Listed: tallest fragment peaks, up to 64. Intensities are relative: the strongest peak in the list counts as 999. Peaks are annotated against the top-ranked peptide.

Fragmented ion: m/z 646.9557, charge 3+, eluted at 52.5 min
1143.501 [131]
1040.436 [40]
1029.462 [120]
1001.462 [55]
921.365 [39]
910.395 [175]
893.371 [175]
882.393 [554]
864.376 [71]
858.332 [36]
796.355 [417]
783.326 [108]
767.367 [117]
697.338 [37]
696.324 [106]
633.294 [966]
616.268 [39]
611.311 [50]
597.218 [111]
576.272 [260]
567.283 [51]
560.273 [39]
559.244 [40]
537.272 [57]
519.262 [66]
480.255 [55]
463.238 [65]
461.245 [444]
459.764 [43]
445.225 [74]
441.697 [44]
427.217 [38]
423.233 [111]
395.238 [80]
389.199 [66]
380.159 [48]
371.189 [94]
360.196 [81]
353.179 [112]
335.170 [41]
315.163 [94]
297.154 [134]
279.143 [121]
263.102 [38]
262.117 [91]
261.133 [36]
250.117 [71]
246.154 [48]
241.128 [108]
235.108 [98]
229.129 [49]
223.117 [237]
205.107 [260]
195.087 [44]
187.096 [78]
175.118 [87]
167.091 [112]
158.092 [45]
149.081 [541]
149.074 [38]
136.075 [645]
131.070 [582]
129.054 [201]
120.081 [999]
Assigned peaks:
* 120.081 = immonium F
* 633.294 = y6
* 136.075 = immonium Y
* 882.393 = b9
* 461.245 = y4
* 796.355 = y7
* 576.272 = y5
* 910.395 = y8
* 893.371 = y8-NH3
* 1143.501 = b11
* 1029.462 = b10
* 767.367 = b8
* 167.091 = int(HG-CO)
* 423.233 = b4
* 696.324 = b7
* 235.108 = int(DF-CO)
* 262.117 = int(FN)
* 175.118 = y1
* 360.196 = y3
* 395.238 = a4
* 864.376 = b9-H2O
* 1001.462 = a10
* 480.255 = b5
* 567.283 = b6
* 229.129 = y2-NH3
* 246.154 = y2
* 158.092 = y1-NH3
* 441.697 = b9++
* 195.087 = int(HG)
* 1040.436 = y9-NH3
* 559.244 = y5-NH3
* 616.268 = y6-NH3
* 263.102 = int(DF)
Best hit: VSVHGSEADFNYGDTNAR (0.99)
PTMs: none
Formula: C81H119N25O31
Intensity explained: 64%
Bond coverage: 14 of 17
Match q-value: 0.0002
Measured neutral mass: 1937.845 Da

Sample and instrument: Sample species: Marchantia polymorpha. Digestion: trypsin. Instrument: Orbitrap Exploris 480 (fragmentation by HCD).